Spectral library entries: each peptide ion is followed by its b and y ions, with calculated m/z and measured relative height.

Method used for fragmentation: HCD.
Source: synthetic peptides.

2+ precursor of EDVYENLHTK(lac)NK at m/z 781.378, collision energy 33
147.113 = 19 (y1)
245.077 = 100 (b2)
261.156 = 30 (y2)
344.145 = 46 (b3)
461.272 = 25 (y3)
463.756 = 4 (y7(2+))
507.209 = 4 (b4)
528.278 = 7 (y8(2+))
562.320 = 53 (y4)
609.809 = 27 (y9(2+))
636.251 = 4 (b5)
659.344 = 13 (y10(2+))
699.378 = 53 (y5)
716.857 = 3 (y11(2+))
812.462 = 18 (y6)
863.378 = 4 (b7)
926.505 = 41 (y7)
1000.437 = 4 (b8)
1055.548 = 47 (y8)
1101.485 = 4 (b9)
1218.611 = 46 (y9)
1317.680 = 7 (y10)
1415.644 = 4 (b11)

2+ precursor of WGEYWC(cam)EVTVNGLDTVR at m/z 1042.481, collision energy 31
175.119 = 58 (y1)
373.151 = 70 (b3)
375.235 = 21 (y3)
490.262 = 26 (y4)
536.214 = 15 (b4)
660.367 = 26 (y6)
722.293 = 20 (b5)
774.410 = 55 (y7)
873.479 = 25 (y8)
974.527 = 96 (y9)
1073.595 = 57 (y10)
1202.638 = 48 (y11)
1362.668 = 100 (y12)
1548.748 = 36 (y13)

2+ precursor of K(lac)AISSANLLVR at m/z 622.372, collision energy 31
175.119 = 20 (y1)
272.160 = 87 (b2)
274.187 = 6 (y2)
385.245 = 50 (b3)
387.271 = 6 (y3)
429.240 = 1 (b8(2+))
472.277 = 3 (b4)
486.795 = 1 (y9(2+))
500.355 = 3 (y4)
614.398 = 9 (y5)
630.346 = 1 (b6)
685.436 = 12 (y6)
772.468 = 35 (y7)
857.473 = 1 (b8)
859.500 = 100 (y8)
972.584 = 91 (y9)
1043.621 = 25 (y10)
1069.625 = 1 (b10)

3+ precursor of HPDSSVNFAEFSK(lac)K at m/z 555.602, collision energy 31
147.113 = 23 (y1)
217.634 = 2 (y3(2+))
235.119 = 41 (b2)
291.168 = 8 (y4(2+))
312.143 = 10 (b6(2+))
347.229 = 30 (y2)
350.146 = 3 (b3)
369.164 = 11 (b7(2+))
434.261 = 51 (y3)
437.178 = 4 (b4)
442.698 = 12 (b8(2+))
464.742 = 4 (y7(2+))
478.217 = 9 (b9(2+))
524.210 = 41 (b5)
581.329 = 58 (y4)
616.273 = 1 (b11(2+))
623.278 = 32 (b6)
710.372 = 72 (y5)
737.321 = 100 (b7)
781.409 = 47 (y6)
884.390 = 23 (b8)
928.477 = 10 (y7)
955.427 = 8 (b9)
1042.520 = 1 (y8)
1084.469 = 3 (b10)
1228.621 = 1 (y10)
1318.570 = 1 (b12)

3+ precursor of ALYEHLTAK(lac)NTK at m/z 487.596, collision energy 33
147.113 = 20 (y1)
181.605 = 10 (y3(2+))
185.128 = 24 (b2)
248.160 = 13 (y2)
362.203 = 23 (y3)
424.248 = 2 (y7(2+))
492.777 = 79 (y8(2+))
557.299 = 8 (y9(2+))
562.320 = 19 (y4)
633.357 = 31 (y5)
638.830 = 40 (y10(2+))
695.372 = 8 (y11(2+))
734.404 = 100 (y6)
847.488 = 71 (y7)
984.547 = 23 (y8)
1113.590 = 5 (y9)

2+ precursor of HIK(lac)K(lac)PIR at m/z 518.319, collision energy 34
175.119 = 13 (y1)
251.150 = 30 (b2)
288.203 = 1 (y2)
326.195 = 2 (b4(2+))
374.721 = 1 (b5(2+))
385.256 = 11 (y3)
393.248 = 1 (y5(2+))
449.790 = 3 (y6(2+))
451.266 = 4 (b3)
585.372 = 16 (y4)
651.382 = 7 (b4)
785.488 = 100 (y5)
861.519 = 2 (b6)
898.572 = 52 (y6)

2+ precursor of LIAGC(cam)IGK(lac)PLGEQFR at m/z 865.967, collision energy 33
175.119 = 9 (y1)
227.175 = 20 (b2)
298.213 = 3 (b3)
322.187 = 3 (y2)
355.234 = 3 (b4)
450.246 = 7 (y3)
579.289 = 2 (y4)
608.838 = 1 (y10(2+))
636.310 = 13 (y5)
685.370 = 1 (b7)
749.394 = 3 (y6)
778.911 = 2 (b14(2+))
846.447 = 100 (y7)
1046.563 = 12 (y8)
1103.584 = 65 (y9)
1216.668 = 20 (y10)
1433.721 = 7 (y12)

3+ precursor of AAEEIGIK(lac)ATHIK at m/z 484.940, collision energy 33
143.081 = 48 (b2)
147.113 = 15 (y1)
260.197 = 15 (y2)
272.124 = 9 (b3)
285.174 = 1 (y5(2+))
385.232 = 23 (y6(2+))
397.256 = 22 (y3)
401.167 = 8 (b4)
441.774 = 11 (y7(2+))
470.285 = 26 (y8(2+))
478.258 = 1 (b9(2+))
498.303 = 27 (y4)
514.251 = 1 (b5)
526.827 = 19 (y9(2+))
569.341 = 62 (y5)
571.272 = 4 (b6)
591.348 = 3 (y10(2+))
655.869 = 2 (y11(2+))
684.356 = 1 (b7)
691.388 = 1 (y12(2+))
769.457 = 100 (y6)
882.541 = 18 (y7)
939.562 = 93 (y8)
1052.646 = 17 (y9)
1181.689 = 3 (y10)

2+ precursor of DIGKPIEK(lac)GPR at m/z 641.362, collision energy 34
175.119 = 5 (y1)
229.118 = 4 (b2)
286.140 = 1 (b3)
329.193 = 2 (y3)
414.235 = 1 (b4)
434.748 = 9 (y7(2+))
498.795 = 3 (y8(2+))
505.779 = 1 (b9(2+))
511.287 = 1 (b5)
527.306 = 3 (y9(2+))
529.309 = 5 (y4)
583.848 = 2 (y10(2+))
658.352 = 4 (y5)
753.414 = 1 (b7)
771.436 = 4 (y6)
868.489 = 100 (y7)
996.584 = 2 (y8)
1053.605 = 9 (y9)

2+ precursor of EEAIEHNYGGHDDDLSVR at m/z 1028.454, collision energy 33
175.119 = 66 (y1)
259.092 = 35 (b2)
330.130 = 65 (b3)
361.219 = 19 (y3)
443.214 = 14 (b4)
474.303 = 100 (y4)
589.330 = 75 (y5)
704.357 = 43 (y6)
709.315 = 33 (b6)
819.384 = 24 (y7)
823.358 = 32 (b7)
1013.465 = 28 (y9)
1070.486 = 76 (y10)
1233.549 = 30 (y11)
1347.592 = 69 (y12)
1484.651 = 19 (y13)